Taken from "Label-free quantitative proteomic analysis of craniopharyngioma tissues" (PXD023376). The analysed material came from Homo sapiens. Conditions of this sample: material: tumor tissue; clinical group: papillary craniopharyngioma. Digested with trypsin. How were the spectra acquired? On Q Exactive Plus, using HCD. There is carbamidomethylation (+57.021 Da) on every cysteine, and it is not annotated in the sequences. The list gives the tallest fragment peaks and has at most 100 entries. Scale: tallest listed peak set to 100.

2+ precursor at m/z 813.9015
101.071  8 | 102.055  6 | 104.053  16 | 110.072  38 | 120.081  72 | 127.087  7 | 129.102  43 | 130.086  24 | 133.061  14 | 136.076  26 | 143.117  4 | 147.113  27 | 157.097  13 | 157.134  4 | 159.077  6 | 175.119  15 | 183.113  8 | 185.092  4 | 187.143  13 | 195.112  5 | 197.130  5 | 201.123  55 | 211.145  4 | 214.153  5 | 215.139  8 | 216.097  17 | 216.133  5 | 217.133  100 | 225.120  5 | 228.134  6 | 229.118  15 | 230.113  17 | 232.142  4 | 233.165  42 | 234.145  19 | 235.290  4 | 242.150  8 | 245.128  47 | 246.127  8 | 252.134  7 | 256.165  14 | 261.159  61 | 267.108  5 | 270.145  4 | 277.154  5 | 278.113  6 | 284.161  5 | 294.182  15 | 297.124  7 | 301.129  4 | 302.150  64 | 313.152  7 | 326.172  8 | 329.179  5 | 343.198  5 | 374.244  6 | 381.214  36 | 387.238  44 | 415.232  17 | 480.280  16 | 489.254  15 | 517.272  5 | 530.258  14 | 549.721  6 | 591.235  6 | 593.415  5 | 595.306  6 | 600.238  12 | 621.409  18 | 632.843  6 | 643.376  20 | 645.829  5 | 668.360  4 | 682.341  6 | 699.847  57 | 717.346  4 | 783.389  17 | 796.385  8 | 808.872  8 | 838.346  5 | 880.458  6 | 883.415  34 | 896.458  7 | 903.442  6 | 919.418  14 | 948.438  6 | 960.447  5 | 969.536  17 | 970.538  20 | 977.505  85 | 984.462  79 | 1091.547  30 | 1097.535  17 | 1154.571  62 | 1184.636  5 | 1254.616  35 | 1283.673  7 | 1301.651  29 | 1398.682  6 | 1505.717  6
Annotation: 147.113 [y1] | 234.145 [y2] | 381.214 [y3] | 480.280 [y4] | 595.306 [y5] | 682.341 [y6] | 796.385 [y7] | 883.415 [y8] | 984.462 [y9] | 1097.535 [y10] | 1154.571 [y11] | 1301.651 [y12] | 1398.682 [y13] | 699.847 [y13^2] | 229.118 [b2] | 326.172 [b3] | 530.258 [b5] | 129.102 [y1-H2O] | 130.086 [y1-NH3] | 216.133 [y2-H2O] | 201.123 [a2] | 302.150 [internal PFG] | 415.232 [internal IPFG] | 120.081 [imm(F)]
Sequences that fit:
1) DIPFGITSNSDVFSK | 99%
Calculated monoisotopic mass: 1625.7937 Da; Mass error: -3.2 ppm; Cleavages seen: 13 of 14; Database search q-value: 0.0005; From protein: Protein disulfide-isomerase (P4HB, P07237); Stretches of unproven order: D1-I2